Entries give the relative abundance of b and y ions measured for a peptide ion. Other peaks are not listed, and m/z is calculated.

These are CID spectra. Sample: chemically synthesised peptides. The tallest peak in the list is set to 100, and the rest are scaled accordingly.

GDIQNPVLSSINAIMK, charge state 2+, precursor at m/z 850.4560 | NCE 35
278.153, 5 [y2]
286.140, 2 [b3]
391.237, 5 [y3]
414.198, 3 [b4]
432.236, 1 [y8^2+]
462.274, 4 [y4]
528.241, 19 [b5]
538.313, 1 [y10^2+]
576.317, 13 [y5]
586.839, 3 [y11^2+]
625.294, 2 [b6]
643.860, 6 [y12^2+]
689.401, 9 [y6]
707.890, 19 [y13^2+]
724.362, 10 [b7]
764.432, 8 [y14^2+]
776.433, 28 [y7]
821.945, 11 [y15^2+]
837.446, 20 [b8]
863.466, 53 [y8]
924.479, 12 [b9]
976.550, 28 [y9]
1011.511, 5 [b10]
1075.618, 5 [y10]
1124.595, 6 [b11]
1172.671, 100 [y11]
1238.638, 4 [b12]
1286.714, 32 [y12]
1309.675, 7 [b13]
1414.772, 1 [y13]
1422.759, 11 [b14]
1553.799, 5 [b15]

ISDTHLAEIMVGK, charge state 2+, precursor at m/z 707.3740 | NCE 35
201.123, 1 [b2]
204.134, 5 [y2]
303.203, 15 [y3]
316.150, 2 [b3]
334.174, 1 [b6^2+]
369.693, 1 [b7^2+]
374.207, 1 [y7^2+]
417.198, 5 [b4]
430.749, 1 [y8^2+]
434.214, 21 [b8^2+]
434.243, 21 [y4]
490.756, 3 [b9^2+]
499.279, 26 [y9^2+]
547.327, 27 [y5]
549.802, 47 [y10^2+]
554.257, 34 [b5]
556.276, 2 [b10^2+]
605.810, 1 [b11^2+]
607.316, 42 [y11^2+]
634.321, 1 [b12^2+]
650.832, 50 [y12^2+]
667.341, 50 [b6]
676.370, 32 [y6]
738.378, 14 [b7]
747.407, 94 [y7]
860.491, 100 [y8]
867.421, 33 [b8]
980.505, 38 [b9]
997.550, 41 [y9]
1098.598, 10 [y10]
1111.545, 38 [b10]
1210.614, 44 [b11]
1213.625, 9 [y11]
1267.635, 11 [b12]
1300.657, 3 [y12]

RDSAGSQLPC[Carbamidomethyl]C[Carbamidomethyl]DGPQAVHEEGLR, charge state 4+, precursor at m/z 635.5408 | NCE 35
180.087, 1 [b3^2+]
244.117, 1 [b5^2+]
272.135, 1 [b2]
287.633, 1 [b6^2+]
288.203, 1 [y2]
302.158, 1 [y5^2+]
304.163, 1 [y8^3+]
345.224, 1 [y3]
351.662, 3 [b7^2+]
359.167, 1 [b3]
370.688, 1 [y6^2+]
379.200, 1 [y10^3+]
398.207, 1 [y11^3+]
408.204, 20 [b8^2+]
420.222, 1 [y7^2+]
430.204, 2 [b4]
456.730, 1 [b9^2+]
474.267, 1 [y4]
487.226, 3 [b5]
489.893, 3 [y13^3+]
536.746, 1 [b10^2+]
543.237, 1 [y14^3+]
568.296, 3 [y10^2+]
574.258, 3 [b6]
575.587, 69 [y15^3+]
613.282, 4 [y16^3+]
616.761, 19 [b11^2+]
646.284, 1 [b18^3+]
654.321, 3 [y12^2+]
674.274, 1 [b12^2+]
684.979, 1 [y18^3+]
689.299, 1 [b19^3+]
702.317, 25 [b7]
727.665, 1 [y20^3+]
734.336, 4 [y13^2+]
740.369, 1 [y6]
751.312, 1 [b14^2+]
751.320, 1 [b21^3+]
814.351, 3 [y14^2+]
815.341, 28 [b15^2+]
815.401, 28 [b8]
839.437, 1 [y7]
862.878, 100 [y15^2+]
900.394, 1 [b17^2+]
910.474, 1 [y8]
912.453, 1 [b9]
919.420, 2 [y16^2+]
983.449, 1 [y17^2+]
1033.444, 1 [b19^2+]
1038.533, 1 [y9]
1055.476, 1 [y19^2+]
1072.484, 1 [b10]
1097.966, 1 [b20^2+]
1126.476, 1 [b21^2+]
1134.510, 1 [y21^2+]
1192.607, 1 [y11]
1404.563, 1 [b13]

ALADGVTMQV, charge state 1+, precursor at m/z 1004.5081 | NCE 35
371.193, 5 [b4]
377.185, 3 [y3]
428.214, 2 [b5]
478.233, 12 [y4]
527.282, 22 [b6]
577.301, 4 [y5]
628.330, 23 [b7]
634.323, 8 [y6]
749.350, 13 [y7]
759.371, 64 [b8]
820.387, 21 [y8]
887.429, 100 [b9]

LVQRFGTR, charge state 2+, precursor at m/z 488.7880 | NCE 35
175.119, 17 [y1]
213.160, 10 [b2]
240.632, 1 [y4^2+]
249.163, 1 [b4^2+]
276.167, 3 [y2]
318.682, 2 [y5^2+]
333.188, 11 [y3]
341.218, 4 [b3]
382.712, 7 [y6^2+]
401.732, 1 [b7^2+]
432.246, 7 [y7^2+]
480.257, 100 [y4]
497.319, 8 [b4]
636.358, 2 [y5]
644.388, 4 [b5]
701.409, 4 [b6]
764.416, 4 [y6]
802.457, 22 [b7]
863.485, 1 [y7]

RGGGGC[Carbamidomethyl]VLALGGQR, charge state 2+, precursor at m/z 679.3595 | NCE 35
214.130, 1 [b2]
271.151, 4 [b3]
303.178, 2 [y2]
322.650, 4 [b7^2+]
328.173, 5 [b4]
360.199, 6 [y3]
379.192, 8 [b8^2+]
385.194, 6 [b5]
407.251, 2 [y8^2+]
414.711, 12 [b9^2+]
417.220, 26 [y4]
471.253, 5 [b10^2+]
487.266, 3 [y9^2+]
499.764, 3 [b11^2+]
528.274, 10 [b12^2+]
530.305, 25 [y5]
544.287, 2 [y11^2+]
545.225, 14 [b6]
592.304, 5 [b13^2+]
601.309, 39 [y13^2+]
601.342, 39 [y6]
644.293, 43 [b7]
714.426, 34 [y7]
757.377, 59 [b8]
813.494, 24 [y8]
828.414, 92 [b9]
941.499, 100 [b10]
973.525, 7 [y9]
998.520, 41 [b11]
1030.546, 8 [y10]
1055.542, 28 [b12]
1087.568, 4 [y11]
1144.589, 24 [y12]
1183.600, 49 [b13]
1201.611, 74 [y13]

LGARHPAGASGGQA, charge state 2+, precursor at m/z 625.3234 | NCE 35
218.114, 4 [y2]
242.150, 4 [b3]
275.135, 4 [y3]
332.156, 4 [y4]
352.204, 1 [b7^2+]
398.251, 18 [b4]
416.233, 4 [b9^2+]
419.188, 16 [y5]
426.702, 1 [y10^2+]
459.749, 11 [b10^2+]
488.260, 7 [b11^2+]
490.226, 8 [y6]
504.752, 4 [y11^2+]
516.770, 27 [b12^2+]
535.310, 89 [b5]
540.271, 9 [y12^2+]
547.247, 25 [y7]
568.781, 11 [y13^2+]
580.800, 100 [b13^2+]
618.284, 7 [y8]
632.363, 4 [b6]
703.400, 48 [b7]
715.337, 84 [y9]
760.421, 15 [b8]
831.458, 43 [b9]
852.396, 8 [y10]
918.490, 9 [b10]
975.512, 6 [b11]
1008.497, 11 [y11]
1032.533, 12 [b12]
1079.534, 1 [y12]
1136.556, 1 [y13]
1160.592, 1 [b13]

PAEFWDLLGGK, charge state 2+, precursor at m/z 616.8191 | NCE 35
204.134, 3 [y2]
244.166, 4 [y5^2+]
261.156, 21 [y3]
298.140, 39 [b3]
374.240, 16 [y4]
394.719, 2 [y7^2+]
445.208, 33 [b4]
468.253, 2 [y8^2+]
487.324, 39 [y5]
568.293, 2 [y10^2+]
602.351, 46 [y6]
631.287, 9 [b5]
746.314, 26 [b6]
788.430, 94 [y7]
859.398, 7 [b7]
935.499, 85 [y8]
972.483, 11 [b8]
1029.504, 3 [b9]
1064.541, 100 [y9]
1086.526, 3 [b10]
1135.578, 34 [y10]

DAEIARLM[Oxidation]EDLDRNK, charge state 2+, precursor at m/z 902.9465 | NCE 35
261.156, 1 [y2]
316.114, 2 [b3]
385.214, 2 [b7^2+]
417.257, 28 [y3]
429.198, 2 [b4]
445.222, 1 [y7^2+]
500.235, 6 [b5]
523.253, 1 [b9^2+]
532.284, 1 [y4]
575.282, 2 [y9^2+]
580.766, 1 [b10^2+]
637.308, 1 [b11^2+]
645.368, 59 [y5]
653.333, 2 [y10^2+]
656.336, 6 [b6]
745.393, 16 [y12^2+]
760.395, 18 [y6]
769.420, 3 [b7]
772.872, 18 [b13^2+]
829.894, 22 [b14^2+]
845.433, 100 [y14^2+]
889.437, 4 [y7]
916.456, 2 [b8]
1036.473, 2 [y8]
1045.498, 15 [b9]
1149.557, 2 [y9]
1160.525, 51 [b10]
1273.609, 5 [b11]
1305.658, 1 [y10]
1376.695, 1 [y11]
1388.636, 30 [b12]
1489.779, 1 [y12]
1544.737, 1 [b13]
1658.780, 1 [b14]

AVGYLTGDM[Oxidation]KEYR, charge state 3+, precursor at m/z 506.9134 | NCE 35
171.113, 4 [b2]
175.119, 1 [y1]
228.134, 1 [b3]
234.116, 1 [y3^2+]
298.164, 1 [y4^2+]
338.182, 1 [y2]
371.681, 2 [y5^2+]
391.198, 1 [b4]
429.195, 1 [y6^2+]
457.705, 6 [y7^2+]
504.282, 1 [b5]
564.771, 6 [y9^2+]
591.279, 1 [b11^2+]
595.320, 1 [y4]
605.329, 1 [b6]
646.303, 4 [y10^2+]
662.351, 1 [b7]
672.811, 1 [b12^2+]
674.814, 100 [y11^2+]
724.348, 1 [y12^2+]
742.355, 1 [y5]
777.378, 1 [b8]
857.382, 1 [y6]
914.404, 1 [y7]
1015.451, 1 [y8]

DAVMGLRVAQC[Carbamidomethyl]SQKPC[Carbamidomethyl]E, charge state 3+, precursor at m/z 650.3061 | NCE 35
187.071, 3 [b2]
267.123, 1 [y4^2+]
286.140, 17 [b3]
308.091, 3 [y2]
331.152, 1 [y5^2+]
372.197, 15 [b7^2+]
405.144, 14 [y3]
417.180, 8 [b4]
454.684, 12 [y7^2+]
457.250, 10 [b9^2+]
474.202, 8 [b5]
518.713, 15 [y8^2+]
521.279, 16 [b10^2+]
533.239, 22 [y4]
554.232, 8 [y9^2+]
587.286, 12 [b6]
601.294, 44 [b11^2+]
603.766, 9 [y10^2+]
661.297, 9 [y5]
681.816, 13 [y11^2+]
708.840, 17 [b13^2+]
738.358, 11 [y12^2+]
743.387, 10 [b7]
748.329, 10 [y6]
766.869, 62 [y13^2+]
772.887, 12 [b14^2+]
821.414, 5 [b15^2+]
832.389, 100 [y14^2+]
842.455, 9 [b8]
881.923, 35 [y15^2+]
901.429, 88 [b16^2+]
908.360, 15 [y7]
913.492, 8 [b9]
917.442, 2 [y16^2+]
1036.419, 6 [y8]
1041.551, 7 [b10]
1107.456, 1 [y9]
1201.582, 1 [b11]
1206.524, 1 [y10]
1288.614, 1 [b12]
1416.672, 1 [b13]

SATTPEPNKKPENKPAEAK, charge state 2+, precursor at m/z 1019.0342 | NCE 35
515.282, 69 [y5]
643.377, 13 [y6]
725.904, 42 [y13^2+]
757.420, 30 [y7]
838.952, 55 [y15^2+]
926.458, 13 [b9]
940.000, 34 [y17^2+]
945.981, 100 [b18^2+]
983.516, 90 [y9]
1054.553, 68 [b10]
1111.611, 43 [y10]
1353.749, 5 [y12]
1394.691, 9 [b13]
1450.801, 38 [y13]
1522.786, 35 [b14]
1619.839, 4 [b15]
1676.897, 15 [y15]
1690.876, 4 [b16]

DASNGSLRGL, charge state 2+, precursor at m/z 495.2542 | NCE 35
187.071, 31 [b2]
189.123, 25 [y2]
273.174, 1 [y5^2+]
274.103, 22 [b3]
345.224, 36 [y3]
358.706, 6 [y7^2+]
388.146, 13 [b4]
401.196, 6 [b8^2+]
402.222, 100 [y8^2+]
429.707, 68 [b9^2+]
437.741, 12 [y9^2+]
445.168, 14 [b5]
458.309, 44 [y4]
532.200, 8 [b6]
545.341, 34 [y5]
602.362, 75 [y6]
645.284, 9 [b7]
716.405, 53 [y7]
801.385, 49 [b8]
803.437, 46 [y8]
858.406, 15 [b9]